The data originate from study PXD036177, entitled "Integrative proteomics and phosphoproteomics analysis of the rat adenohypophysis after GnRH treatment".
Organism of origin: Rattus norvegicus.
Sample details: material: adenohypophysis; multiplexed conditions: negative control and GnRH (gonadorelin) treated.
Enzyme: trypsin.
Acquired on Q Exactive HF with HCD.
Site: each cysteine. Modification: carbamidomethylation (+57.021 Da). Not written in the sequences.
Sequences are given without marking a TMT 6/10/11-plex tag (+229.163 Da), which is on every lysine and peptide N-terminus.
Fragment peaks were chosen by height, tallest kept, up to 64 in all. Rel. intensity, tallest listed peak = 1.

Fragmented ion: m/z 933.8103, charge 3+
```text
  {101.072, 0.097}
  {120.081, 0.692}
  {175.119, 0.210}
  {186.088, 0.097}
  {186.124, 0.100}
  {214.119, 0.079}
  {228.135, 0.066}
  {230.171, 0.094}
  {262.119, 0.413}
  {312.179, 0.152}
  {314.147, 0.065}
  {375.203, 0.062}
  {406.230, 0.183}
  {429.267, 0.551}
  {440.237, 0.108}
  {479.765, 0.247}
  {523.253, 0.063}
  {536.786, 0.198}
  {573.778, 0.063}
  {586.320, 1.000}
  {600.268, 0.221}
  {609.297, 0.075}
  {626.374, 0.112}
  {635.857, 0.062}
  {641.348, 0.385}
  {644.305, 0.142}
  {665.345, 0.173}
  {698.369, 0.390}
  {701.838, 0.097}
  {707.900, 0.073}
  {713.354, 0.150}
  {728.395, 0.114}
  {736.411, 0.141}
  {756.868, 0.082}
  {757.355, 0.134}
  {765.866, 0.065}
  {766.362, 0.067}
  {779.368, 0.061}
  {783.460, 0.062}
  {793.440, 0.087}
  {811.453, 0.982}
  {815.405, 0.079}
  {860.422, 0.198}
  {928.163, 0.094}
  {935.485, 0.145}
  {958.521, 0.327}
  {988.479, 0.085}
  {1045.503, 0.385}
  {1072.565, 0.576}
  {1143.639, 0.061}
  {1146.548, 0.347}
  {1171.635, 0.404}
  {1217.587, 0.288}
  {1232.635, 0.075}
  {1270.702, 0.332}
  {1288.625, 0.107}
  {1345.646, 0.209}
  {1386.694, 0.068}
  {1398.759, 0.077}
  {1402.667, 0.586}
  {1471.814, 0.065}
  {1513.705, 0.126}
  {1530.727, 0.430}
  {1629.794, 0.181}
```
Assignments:
175.119: y1
312.179: y2
440.237: y3
600.268: y4
713.354: y5
860.422: y6
988.479: y7
1045.503: y8
523.253: y8++
1146.548: y9
573.778: y9++
1217.587: y10
609.297: y10++
1288.625: y11
1345.646: y12
1402.667: y13
701.838: y13++
1530.727: y14
765.866: y14++
1629.794: y15
815.405: y15++
429.267: b3
1513.705: y14-NH3
756.868: y14-H2O++
757.355: y14-NH3++
793.440: b7-NH3
186.088: int(QG)
186.124: int(NV-CO)
214.119: int(NV)
228.135: int(VQ)
262.119: int(FN)
314.147: int(QGGA)
375.203: int(LFN)
101.072: Q immonium
120.081: F immonium
230.171: intact tag
766.362: y14++ isotope
Top hit: AGAPNGLFNVVQGGAATGQFLCQHR, probability 0.90
Formula: C119[13C]4H192N37[15N]O35S; Theoretical neutral mass: 2798.4238 Da; Matched intensity: 51%; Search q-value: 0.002; From protein: 4-trimethylaminobutyraldehyde dehydrogenase (Aldh9a1, Q9JLJ3); Residues: 199-223; Organism: Rattus norvegicus; Order taken from the database: A1-A3, P4-V10